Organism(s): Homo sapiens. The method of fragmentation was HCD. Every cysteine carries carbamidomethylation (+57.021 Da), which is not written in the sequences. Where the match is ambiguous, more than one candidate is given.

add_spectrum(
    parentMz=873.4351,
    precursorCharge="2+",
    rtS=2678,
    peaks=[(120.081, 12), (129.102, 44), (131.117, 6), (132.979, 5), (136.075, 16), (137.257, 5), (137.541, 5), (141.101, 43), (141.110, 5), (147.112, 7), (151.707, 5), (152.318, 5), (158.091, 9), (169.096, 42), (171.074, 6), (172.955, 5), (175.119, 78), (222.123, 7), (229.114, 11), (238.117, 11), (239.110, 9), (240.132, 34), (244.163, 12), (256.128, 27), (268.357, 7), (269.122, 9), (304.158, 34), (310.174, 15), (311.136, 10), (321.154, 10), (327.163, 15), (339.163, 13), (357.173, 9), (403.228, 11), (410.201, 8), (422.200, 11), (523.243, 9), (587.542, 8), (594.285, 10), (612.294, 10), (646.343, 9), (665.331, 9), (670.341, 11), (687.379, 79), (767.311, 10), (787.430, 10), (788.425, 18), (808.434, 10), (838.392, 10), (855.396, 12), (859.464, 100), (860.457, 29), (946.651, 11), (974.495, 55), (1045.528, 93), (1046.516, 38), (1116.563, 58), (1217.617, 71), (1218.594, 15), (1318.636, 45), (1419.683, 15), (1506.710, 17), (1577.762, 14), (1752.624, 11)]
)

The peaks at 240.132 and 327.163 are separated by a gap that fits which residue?
With a residue mass of 87.032, serine (S) matches the gap of 87.031.

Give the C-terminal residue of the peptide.
R (arginine).

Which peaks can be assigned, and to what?
y1 (175.12), y7 (687.38), y8 (788.43), y9 (859.46), y10 (974.50), y11 (1045.53), y12 (1116.56), y13 (1217.62), y14 (1318.64), y15 (1419.68), y16 (1506.71), y17 (1577.76), b2 (169.10), b3 (240.13), b4 (327.16), y1-17 (158.09), y7-17 (670.34), b3-18 (222.12), b5-18 (410.20), b7-18 (612.29), a2 (141.10), int(PAS-18) (238.12), int(PAS) (256.13)

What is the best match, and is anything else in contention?
  APASTTTAADATPSGSLAR (confidence 0.99)